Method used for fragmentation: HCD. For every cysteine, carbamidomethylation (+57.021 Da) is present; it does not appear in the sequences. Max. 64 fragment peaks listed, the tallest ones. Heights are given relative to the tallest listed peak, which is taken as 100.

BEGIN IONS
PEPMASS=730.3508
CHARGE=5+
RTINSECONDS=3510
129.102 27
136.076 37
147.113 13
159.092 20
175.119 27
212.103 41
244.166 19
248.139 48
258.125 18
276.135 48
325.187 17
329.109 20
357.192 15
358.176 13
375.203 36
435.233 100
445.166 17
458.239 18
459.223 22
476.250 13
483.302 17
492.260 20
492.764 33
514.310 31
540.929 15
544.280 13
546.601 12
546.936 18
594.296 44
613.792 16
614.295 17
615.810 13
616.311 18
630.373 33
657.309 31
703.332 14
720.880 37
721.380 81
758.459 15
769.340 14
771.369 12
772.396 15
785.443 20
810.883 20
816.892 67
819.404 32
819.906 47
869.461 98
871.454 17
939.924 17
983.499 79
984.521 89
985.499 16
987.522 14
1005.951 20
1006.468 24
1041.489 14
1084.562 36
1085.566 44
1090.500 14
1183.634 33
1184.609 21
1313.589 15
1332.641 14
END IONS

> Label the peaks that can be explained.
imm. Y at 136.076, imm. W at 159.092, y1 at 175.119, int(PNL) at 325.187, y8²⁺ at 435.233, b4 at 483.302, y4 at 514.310, y16³⁺ at 546.601, y16³⁺+i at 546.936, y12²⁺ at 613.792, y12²⁺+i at 614.295, b10²⁺ at 615.810, b10²⁺+i at 616.311, b5 at 630.373, y13²⁺ at 657.309, b17³⁺ at 703.332, b6 at 758.459, y7 at 772.396, y16-NH3²⁺ at 810.883, b13²⁺ at 816.892, y16²⁺ at 819.404, y16²⁺+i at 819.906, y8 at 869.461, b15-H2O²⁺ at 939.924, b8 at 987.522, b16²⁺ at 1005.951, y10 at 1041.489, b23²⁺ at 1332.641

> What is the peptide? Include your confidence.
#1 RLNVFKNDQDTWDYTNPNLSGQGDPGSNPNKR, very high

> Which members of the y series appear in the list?
y1, y4, y7, y8, y10, y12, y13 and y16.

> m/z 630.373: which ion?
The peak at m/z 630.373 is assigned to b5, which represents the first 5 residues (RLNVF), charge 1+.

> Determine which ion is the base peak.
The peak at m/z 435.233 comes from y8²⁺, that is, the last 8 residues (PGSNPNKR), charge 2+.

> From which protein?
Heterogeneous nuclear ribonucleoprotein L (HNRNPL, P14866), residues 272 to 303.